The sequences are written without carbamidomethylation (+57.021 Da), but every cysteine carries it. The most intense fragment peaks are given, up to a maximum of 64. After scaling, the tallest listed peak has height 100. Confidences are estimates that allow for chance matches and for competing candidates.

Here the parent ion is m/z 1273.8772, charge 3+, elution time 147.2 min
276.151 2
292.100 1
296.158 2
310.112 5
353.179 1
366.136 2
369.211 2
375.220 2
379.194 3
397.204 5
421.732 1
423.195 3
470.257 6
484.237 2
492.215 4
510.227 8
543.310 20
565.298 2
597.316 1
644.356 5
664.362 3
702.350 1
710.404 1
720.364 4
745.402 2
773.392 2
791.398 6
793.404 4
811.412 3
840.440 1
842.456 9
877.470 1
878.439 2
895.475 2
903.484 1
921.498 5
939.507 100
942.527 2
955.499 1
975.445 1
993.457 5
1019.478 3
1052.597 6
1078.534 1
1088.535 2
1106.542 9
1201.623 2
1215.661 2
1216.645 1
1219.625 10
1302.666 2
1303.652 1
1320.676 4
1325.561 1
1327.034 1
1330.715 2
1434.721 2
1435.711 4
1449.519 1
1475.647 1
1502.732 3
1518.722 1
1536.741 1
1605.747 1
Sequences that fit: {"GHDLSPLASDILTNTS(ph)GS(ph)M(ox)DEGDDYLPPTTPAVEK": "55%", "GHDLSPLASDILTNT(ph)SGS(ph)M(ox)DEGDDYLPPTTPAVEK": "20%", "GHDLSPLASDILTNT(ph)S(ph)GSM(ox)DEGDDYLPPTTPAVEK": "20%"}
From protein: Microtubule-associated protein 2 (Map2, P15146)
Protein positions: 724-758
Fragment assignments for the first candidate: 276.151 -> y(2), 292.100 -> b(3)-H2O, 296.158 -> internal-PPT, 310.112 -> b(3), 369.211 -> internal-SPLA, 375.220 -> y(3), 397.204 -> internal-PPTT, 421.732 -> y(8)²⁺, 423.195 -> b(4), 470.257 -> y(9)²⁺, 484.237 -> internal-PLASD, 492.215 -> b(5)-H2O, 510.227 -> b(5), 543.310 -> y(5), 565.298 -> internal-PPTTPA, 597.316 -> internal-PLASDI, 644.356 -> y(6), 702.350 -> b(7)-H2O, 720.364 -> b(7), 745.402 -> y(7), 773.392 -> b(8)-H2O, 791.398 -> b(8), 842.456 -> y(8), 878.439 -> b(9), 921.498 -> y(9)-H2O, 939.507 -> y(9), 975.445 -> b(10)-H2O, 993.457 -> b(10), 1052.597 -> y(10), 1088.535 -> b(11)-H2O, 1106.542 -> b(11), 1201.623 -> b(12)-H2O, 1215.661 -> y(11), 1219.625 -> b(12), 1302.666 -> b(13)-H2O, 1320.676 -> b(13), 1434.721 -> b(14), 1502.732 -> y(14), 1518.722 -> b(15)-NH3

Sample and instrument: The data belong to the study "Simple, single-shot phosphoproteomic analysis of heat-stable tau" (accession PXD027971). The study's record names Macaca mulatta and Rattus norvegicus. Protein cleavage by trypsin. Instrument = Q Exactive.